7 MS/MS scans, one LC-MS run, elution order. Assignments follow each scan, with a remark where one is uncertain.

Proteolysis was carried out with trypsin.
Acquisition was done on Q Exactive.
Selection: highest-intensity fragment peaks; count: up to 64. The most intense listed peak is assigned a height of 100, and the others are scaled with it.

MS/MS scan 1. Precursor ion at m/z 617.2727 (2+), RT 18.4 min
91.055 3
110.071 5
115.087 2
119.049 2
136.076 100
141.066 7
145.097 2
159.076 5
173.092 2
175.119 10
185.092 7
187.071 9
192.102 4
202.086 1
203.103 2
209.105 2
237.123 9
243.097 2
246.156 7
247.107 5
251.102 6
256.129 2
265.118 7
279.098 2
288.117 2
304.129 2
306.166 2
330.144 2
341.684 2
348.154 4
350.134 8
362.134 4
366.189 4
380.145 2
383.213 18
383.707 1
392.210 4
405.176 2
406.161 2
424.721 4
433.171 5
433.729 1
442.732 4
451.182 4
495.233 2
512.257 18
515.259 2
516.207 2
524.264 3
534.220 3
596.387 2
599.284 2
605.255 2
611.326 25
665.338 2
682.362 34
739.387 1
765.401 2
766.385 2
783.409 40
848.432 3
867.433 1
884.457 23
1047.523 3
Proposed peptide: no peptide assigned
Observed mass: 1232.531 Da

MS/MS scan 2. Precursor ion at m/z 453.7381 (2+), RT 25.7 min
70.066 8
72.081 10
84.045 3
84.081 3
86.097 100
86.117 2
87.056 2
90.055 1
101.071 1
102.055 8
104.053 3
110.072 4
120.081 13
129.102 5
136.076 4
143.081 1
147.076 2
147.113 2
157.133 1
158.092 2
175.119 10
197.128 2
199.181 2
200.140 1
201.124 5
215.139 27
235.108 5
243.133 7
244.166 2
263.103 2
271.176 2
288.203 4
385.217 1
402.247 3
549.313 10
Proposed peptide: LEDFNLR
Conf.: probable
Mass error: +1.1 ppm | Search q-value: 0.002 | Observed mass: 905.462 Da
Fragment ions:
  84.045 imm. E-18
  86.097 imm. L/I
  87.056 imm. N
  102.055 imm. E
  120.081 imm. F
  158.092 y_1-17
  175.119 y_1
  215.139 a_2
  235.108 int(DF-28)
  243.133 b_2
  263.103 int(DF)
  271.176 y_2-17
  288.203 y_2
  385.217 y_3-17
  402.247 y_3
  549.313 y_4

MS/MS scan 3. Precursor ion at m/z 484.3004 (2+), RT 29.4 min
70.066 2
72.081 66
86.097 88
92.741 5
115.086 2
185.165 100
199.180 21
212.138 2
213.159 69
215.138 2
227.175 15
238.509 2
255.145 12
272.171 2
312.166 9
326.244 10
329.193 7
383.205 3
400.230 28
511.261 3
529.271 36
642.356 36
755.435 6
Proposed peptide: not identified
Observed mass: 966.586 Da

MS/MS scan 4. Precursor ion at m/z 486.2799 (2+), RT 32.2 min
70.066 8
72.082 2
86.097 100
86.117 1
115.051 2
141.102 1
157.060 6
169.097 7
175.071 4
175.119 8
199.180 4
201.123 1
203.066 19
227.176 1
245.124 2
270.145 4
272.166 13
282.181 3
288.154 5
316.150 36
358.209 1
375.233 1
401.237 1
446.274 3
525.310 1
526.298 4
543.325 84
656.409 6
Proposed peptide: unidentified
Observed mass: 970.545 Da

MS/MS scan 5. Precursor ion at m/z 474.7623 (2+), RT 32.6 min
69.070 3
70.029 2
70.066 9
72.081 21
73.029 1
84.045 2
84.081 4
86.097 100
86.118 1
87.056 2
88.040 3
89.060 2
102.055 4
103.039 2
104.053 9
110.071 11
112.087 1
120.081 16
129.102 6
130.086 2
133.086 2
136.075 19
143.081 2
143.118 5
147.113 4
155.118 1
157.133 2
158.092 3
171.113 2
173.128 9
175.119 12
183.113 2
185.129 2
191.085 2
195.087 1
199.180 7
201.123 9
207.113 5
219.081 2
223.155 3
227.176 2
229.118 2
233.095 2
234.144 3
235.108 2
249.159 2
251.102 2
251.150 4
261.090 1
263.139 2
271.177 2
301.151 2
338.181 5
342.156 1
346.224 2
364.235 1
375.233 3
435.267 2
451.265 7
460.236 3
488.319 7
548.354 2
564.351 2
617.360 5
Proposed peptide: ISMELSLR
Conf.: likely
Observed mass: 947.510 Da
Fragment ions:
  84.045 imm. E-18
  86.097 imm. L/I
  102.055 imm. E
  104.053 imm. M
  112.087 imm. R-17
  158.092 y_1-17
  173.128 a_2
  175.119 y_1
  183.113 b_2-18
  191.085 int(SM-28)
  201.123 b_2
  219.081 int(SM)
  233.095 int(ME-28)
  261.090 int(ME)
  271.177 y_2-17
  375.233 y_3
  488.319 y_4
  617.360 y_5

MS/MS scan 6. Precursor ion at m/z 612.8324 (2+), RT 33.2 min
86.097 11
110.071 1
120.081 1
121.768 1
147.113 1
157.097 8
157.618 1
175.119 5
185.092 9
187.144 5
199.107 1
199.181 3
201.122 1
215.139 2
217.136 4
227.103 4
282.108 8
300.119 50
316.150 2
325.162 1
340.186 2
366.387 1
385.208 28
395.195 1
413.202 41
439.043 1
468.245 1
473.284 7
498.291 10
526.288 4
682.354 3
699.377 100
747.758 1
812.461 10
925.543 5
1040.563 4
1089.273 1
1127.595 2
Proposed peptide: PSDLIPELQGR
Conf.: probable
Mass error: -0.6 ppm | Observed mass: 1223.650 Da
Fragment ions:
  86.097 imm. L/I
  157.097 a_2
  175.119 y_1
  185.092 b_2
  199.107 int(PE-28)
  227.103 int(PE)
  282.108 b_3-18
  300.119 b_3
  316.150 int(SDL)
  340.186 int(IPE)
  385.208 a_4
  395.195 b_4-18
  413.202 b_4
  468.245 int(PELQ)
  473.284 y_4
  498.291 a_5
  526.288 b_5
  682.354 y_6-17
  699.377 y_6
  812.461 y_7
  925.543 y_8
  1040.563 y_9
  1127.595 y_10

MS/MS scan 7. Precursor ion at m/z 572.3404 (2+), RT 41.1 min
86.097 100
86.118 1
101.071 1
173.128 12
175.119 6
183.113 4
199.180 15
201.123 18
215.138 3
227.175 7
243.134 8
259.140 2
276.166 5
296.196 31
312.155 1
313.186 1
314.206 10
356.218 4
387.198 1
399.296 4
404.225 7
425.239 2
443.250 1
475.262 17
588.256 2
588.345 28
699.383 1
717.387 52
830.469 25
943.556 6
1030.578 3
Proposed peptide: LSLLVENLSR
Conf.: probable
Mass error: +0.3 ppm | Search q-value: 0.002 | Observed mass: 1142.666 Da
Fragment ions:
  86.097 imm. L/I
  173.128 a_2
  175.119 y_1
  183.113 b_2-18
  199.180 int(LL-28)
  201.123 b_2
  227.175 int(LL)
  296.196 b_3-18
  314.206 b_3
  699.383 y_6-18
  717.387 y_6
  830.469 y_7
  943.556 y_8
  1030.578 y_9